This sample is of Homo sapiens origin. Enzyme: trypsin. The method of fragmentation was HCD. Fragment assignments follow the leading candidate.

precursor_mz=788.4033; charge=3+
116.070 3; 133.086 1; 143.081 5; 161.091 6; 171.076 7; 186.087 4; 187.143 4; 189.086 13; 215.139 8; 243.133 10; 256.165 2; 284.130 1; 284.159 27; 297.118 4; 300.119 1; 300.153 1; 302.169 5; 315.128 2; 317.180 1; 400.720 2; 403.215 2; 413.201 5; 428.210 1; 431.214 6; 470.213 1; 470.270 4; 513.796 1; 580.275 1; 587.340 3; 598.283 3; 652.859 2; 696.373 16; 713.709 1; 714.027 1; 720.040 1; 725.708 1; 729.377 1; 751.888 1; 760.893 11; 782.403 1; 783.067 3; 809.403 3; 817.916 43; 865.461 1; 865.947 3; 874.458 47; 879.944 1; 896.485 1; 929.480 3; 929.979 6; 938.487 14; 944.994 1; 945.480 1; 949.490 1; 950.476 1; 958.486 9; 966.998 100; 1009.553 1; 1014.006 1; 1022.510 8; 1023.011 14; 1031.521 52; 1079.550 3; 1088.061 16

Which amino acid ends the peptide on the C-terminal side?
Arginine, i.e. R.

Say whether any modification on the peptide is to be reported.
No, none to report.

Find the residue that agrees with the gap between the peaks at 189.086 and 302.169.
The gap comes to 113.083. The residue that fits is leucine or isoleucine (L/I), residue mass 113.084.

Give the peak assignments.
966.998 -> y17^2 | 1031.521 -> y18^2 | 874.458 -> y15^2 | 817.916 -> y14^2 | 284.159 -> b3-18 | 1088.061 -> y19^2 | 696.373 -> y12^2 | 1023.011 -> y18-17^2 | 938.487 -> y16^2 | 189.086 -> b2 | 760.893 -> y13^2 | 243.133 -> int LE | 958.486 -> y17-17^2 | 1022.510 -> y18-18^2 | 215.139 -> int TL | 171.076 -> b2-18 | 929.979 -> y16-17^2 | 161.091 -> a2 | 431.214 -> b4 | 302.169 -> b3 | 413.201 -> b4-18 | 186.087 -> int GQ | 470.270 -> y4 | 187.143 -> int TL-28 | 297.118 -> int EGQ-18 | 809.403 -> y14-17^2 | 1079.550 -> y19-17^2 | 865.947 -> y15-17^2 | 598.283 -> b6-18 | 587.340 -> y10^2 | 929.480 -> y16-18^2 | 400.720 -> y7^2 | 403.215 -> a4 | 652.859 -> y11^2 | 315.128 -> int EGQ | 865.461 -> y15-18^2 | 300.153 -> int LEG | 896.485 -> y8-17 | 782.403 -> parent-18^3 | 428.210 -> int LEGQ | 725.708 -> y19^3 | 729.377 -> b7 | 751.888 -> y13-18^2

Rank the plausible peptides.
STLEGQLNESMFLLSSRPTPR, probability 0.99